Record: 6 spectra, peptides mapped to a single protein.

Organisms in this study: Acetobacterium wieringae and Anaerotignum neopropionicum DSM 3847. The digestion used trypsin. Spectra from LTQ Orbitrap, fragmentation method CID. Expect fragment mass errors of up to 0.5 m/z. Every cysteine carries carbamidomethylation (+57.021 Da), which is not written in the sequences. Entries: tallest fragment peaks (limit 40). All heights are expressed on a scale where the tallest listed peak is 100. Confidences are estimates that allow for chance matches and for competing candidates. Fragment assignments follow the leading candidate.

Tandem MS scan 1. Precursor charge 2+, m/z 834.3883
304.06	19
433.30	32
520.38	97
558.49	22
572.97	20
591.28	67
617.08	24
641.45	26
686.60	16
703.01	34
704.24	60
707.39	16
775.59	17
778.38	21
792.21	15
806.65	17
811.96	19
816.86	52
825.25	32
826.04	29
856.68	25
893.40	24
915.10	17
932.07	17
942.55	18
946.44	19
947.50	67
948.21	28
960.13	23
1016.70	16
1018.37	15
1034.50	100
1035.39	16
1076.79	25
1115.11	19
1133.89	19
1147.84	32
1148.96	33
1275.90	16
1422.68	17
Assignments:
ion	m/z
y(2) +ER	304.06
y(3) +E	433.30
y(4) +S	520.38
y(5) +A	591.28
y(6) +I	704.24
y(7) +A	775.59
y(9) +GD	947.50
y(10) +S	1034.50
y(11) +L	1147.84
y(14) +FGA	1422.68
b(8)	778.38
b(9) +D	893.40
b(10)-H2O	946.44
precursor-H2O^2+	825.25
y(10) M+1	1035.39
Best candidate: NMFGALSGDAIASEER
Confidence in the match: secure

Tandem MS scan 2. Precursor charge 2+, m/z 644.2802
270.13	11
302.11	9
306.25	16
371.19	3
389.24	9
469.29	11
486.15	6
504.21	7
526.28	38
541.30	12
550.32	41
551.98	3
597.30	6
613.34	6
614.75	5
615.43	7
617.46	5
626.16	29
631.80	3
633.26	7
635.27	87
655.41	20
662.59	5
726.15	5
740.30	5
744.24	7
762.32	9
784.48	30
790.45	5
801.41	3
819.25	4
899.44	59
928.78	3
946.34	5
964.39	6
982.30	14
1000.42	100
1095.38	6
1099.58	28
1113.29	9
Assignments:
ion	m/z
y(2) +MR	306.25
y(3) +Y	469.29
y(4) +G	526.28
y(5) +E	655.41
y(6) +E	784.48
y(7) +D	899.44
y(8) +T	1000.42
y(9) +V	1099.58
y(9)^2+	550.32
b(4)	389.24
b(5) +D	504.21
b(6) +E	633.26
b(7) +E	762.32
b(8) +G	819.25
b(9) +Y	982.30
y(9)-H2O^2+	541.30
b(3)-H2O	270.13
b(4)-H2O	371.19
b(5)-H2O	486.15
b(6)-H2O	615.43
b(7)-H2O	744.24
b(8)-H2O	801.41
b(9)-H2O	964.39
b(10)-H2O	1095.38
precursor-H2O^2+	635.27
Best candidate: STVTDEEGYMR
Confidence in the match: secure

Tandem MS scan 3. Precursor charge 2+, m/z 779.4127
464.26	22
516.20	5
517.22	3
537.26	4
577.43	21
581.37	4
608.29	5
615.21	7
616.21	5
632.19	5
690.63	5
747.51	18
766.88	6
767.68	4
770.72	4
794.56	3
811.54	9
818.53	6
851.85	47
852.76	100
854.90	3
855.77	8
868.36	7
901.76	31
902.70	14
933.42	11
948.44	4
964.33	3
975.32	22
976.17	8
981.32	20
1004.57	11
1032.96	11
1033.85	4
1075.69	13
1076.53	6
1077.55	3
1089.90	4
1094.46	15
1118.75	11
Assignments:
ion	m/z
y(3) +CER	464.26
y(4) +I	577.43
y(5) +I	690.63
y(6) +G	747.51
y(7) +A	818.53
y(8) +D	933.42
y(9) +A	1004.57
y(10) +A	1075.69
b(9)	811.54
b(10) +G	868.36
b(12) +II	1094.46
b(6)-NH3	537.26
b(7)-NH3	608.29
b(9)-NH3	794.56
precursor-H2O^2+	770.72
y(10) M+1	1076.53
Best candidate: ANIALAADAGIICER
Confidence in the match: probable

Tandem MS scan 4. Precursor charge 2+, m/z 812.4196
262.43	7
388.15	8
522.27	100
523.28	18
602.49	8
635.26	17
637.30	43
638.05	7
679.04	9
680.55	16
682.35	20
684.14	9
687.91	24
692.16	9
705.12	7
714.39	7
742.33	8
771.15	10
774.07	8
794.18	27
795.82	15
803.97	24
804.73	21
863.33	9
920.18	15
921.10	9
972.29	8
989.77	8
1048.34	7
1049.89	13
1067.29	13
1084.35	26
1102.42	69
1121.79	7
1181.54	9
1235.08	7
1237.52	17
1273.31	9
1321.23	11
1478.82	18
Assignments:
ion	m/z
y(4)	522.27
y(5) +L	635.26
y(7) +EV	863.33
y(8) +G	920.18
b(10)	1102.42
y(12)-H2O^2+	682.35
b(9)-NH3	972.29
b(10)-H2O	1084.35
b(11)-H2O	1181.54
y(4) M+1	523.28
y(8) M+1	921.10
Best candidate: EIFLSNGEVLPYDK
Confidence in the match: secure

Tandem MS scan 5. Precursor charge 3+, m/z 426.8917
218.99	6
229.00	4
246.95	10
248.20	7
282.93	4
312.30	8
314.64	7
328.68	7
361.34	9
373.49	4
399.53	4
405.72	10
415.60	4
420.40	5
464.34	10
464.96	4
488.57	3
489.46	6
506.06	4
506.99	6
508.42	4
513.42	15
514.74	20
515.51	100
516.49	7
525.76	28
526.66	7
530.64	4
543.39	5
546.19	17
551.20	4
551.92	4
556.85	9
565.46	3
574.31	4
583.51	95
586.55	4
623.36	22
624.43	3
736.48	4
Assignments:
ion	m/z
y(3) +LTK	361.34
y(4) +M(ox)	508.42
y(5) +D	623.36
y(5)^2+	312.30
y(9)^2+	525.76
y(10)^2+ +D	583.51
b(6)^2+	328.68
y(5) M+1	624.43
Best candidate: IDKEAVDM(ox)LTK
Confidence in the match: secure

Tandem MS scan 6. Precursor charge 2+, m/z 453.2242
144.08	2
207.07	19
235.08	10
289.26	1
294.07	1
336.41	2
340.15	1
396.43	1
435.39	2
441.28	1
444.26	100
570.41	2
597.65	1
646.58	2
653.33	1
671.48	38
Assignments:
ion	m/z
y(3) +FFK	441.28
y(4) +E	570.41
y(5) +T	671.48
b(2) +SF	235.08
a(2)	207.07
precursor-H2O^2+	444.26
Best candidate: SFTEFFK
Confidence in the match: secure

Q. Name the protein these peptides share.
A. Flavo-diiron protein FprA1 (fprA1, A0A136WHT4, Anaerotignum neopropionicum).

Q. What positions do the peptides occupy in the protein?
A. STVTDEEGYMR (179-189), NMFGALSGDAIASEER (500-515), EIFLSNGEVLPYDK (540-553), IDKEAVDMLTK (634-644), ANIALAADAGIICER (692-706), SFTEFFK (836-842).

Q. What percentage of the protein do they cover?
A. Of 842 residues, they cover 74 (9%).